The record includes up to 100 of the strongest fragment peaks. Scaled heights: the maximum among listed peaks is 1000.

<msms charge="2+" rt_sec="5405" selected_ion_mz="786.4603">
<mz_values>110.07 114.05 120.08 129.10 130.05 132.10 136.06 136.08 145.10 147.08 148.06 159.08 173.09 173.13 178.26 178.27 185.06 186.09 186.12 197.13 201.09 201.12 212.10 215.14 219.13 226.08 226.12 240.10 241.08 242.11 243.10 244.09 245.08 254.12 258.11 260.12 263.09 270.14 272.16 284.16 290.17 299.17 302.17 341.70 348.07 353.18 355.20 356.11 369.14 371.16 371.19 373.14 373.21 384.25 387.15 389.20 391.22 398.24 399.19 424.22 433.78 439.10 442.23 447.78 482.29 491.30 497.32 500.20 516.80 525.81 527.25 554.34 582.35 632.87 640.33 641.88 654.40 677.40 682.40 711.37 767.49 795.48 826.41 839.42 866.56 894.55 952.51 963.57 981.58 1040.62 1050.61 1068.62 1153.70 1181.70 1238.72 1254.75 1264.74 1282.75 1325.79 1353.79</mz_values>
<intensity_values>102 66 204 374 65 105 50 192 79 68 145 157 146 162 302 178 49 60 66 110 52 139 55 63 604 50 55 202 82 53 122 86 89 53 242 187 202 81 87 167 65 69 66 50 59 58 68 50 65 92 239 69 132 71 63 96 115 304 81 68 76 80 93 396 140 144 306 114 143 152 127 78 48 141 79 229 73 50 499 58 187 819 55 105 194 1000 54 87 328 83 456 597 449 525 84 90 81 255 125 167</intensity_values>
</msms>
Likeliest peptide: NRLIGQIVSSITASL [99%]
PTMs: none
Molecular formula: C68H122N20O22
Calculated mass: 1570.9043 Da
Mass error: +1.1 ppm
Share of listed intensity explained: 65%
Bond coverage: 11 of 14
Labelled peaks:
y1: 132.10
internal TA-CO: 145.10
internal AS: 159.08
internal TA: 173.09
internal GQ: 186.09
internal IT-H2O: 197.13
y2-H2O: 201.12
internal IT: 215.14
y2: 219.13
internal TAS-H2O: 242.11
b2-NH3: 254.12
internal TAS: 260.12
y3-H2O: 272.16
internal SIT-H2O: 284.16
y3: 290.17
internal IGQ: 299.17
internal SIT: 302.17
y4-H2O: 373.21
internal SSIT: 389.20
y4: 391.22
b7(2+): 398.24
b8(2+): 447.78
b9-H2O(2+): 482.29
b9(2+): 491.30
b4: 497.32
b10-H2O(2+): 525.81
b5: 554.34
b11-H2O(2+): 582.35
b12-H2O(2+): 632.87
b12(2+): 641.88
b13(2+): 677.40
b6: 682.40
a7: 767.49
b7: 795.48
a8: 866.56
b8: 894.55
b9-H2O: 963.57
b9: 981.58
a10: 1040.62
b10-H2O: 1050.61
b10: 1068.62
a11: 1153.70
b11: 1181.70
a12: 1254.75
b12-H2O: 1264.74
b12: 1282.75
a13: 1325.79
b13: 1353.79

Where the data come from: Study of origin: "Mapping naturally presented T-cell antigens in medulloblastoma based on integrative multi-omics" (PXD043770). This one is from Homo sapiens. Experimental condition: material: brain tumor tissue; clinical group: medulloblastoma; extract: HLA class II immunoprecipitation (Tü39 and L243). Protease digestion: not performed. Instrument and fragmentation method: Orbitrap Fusion Lumos, HCD.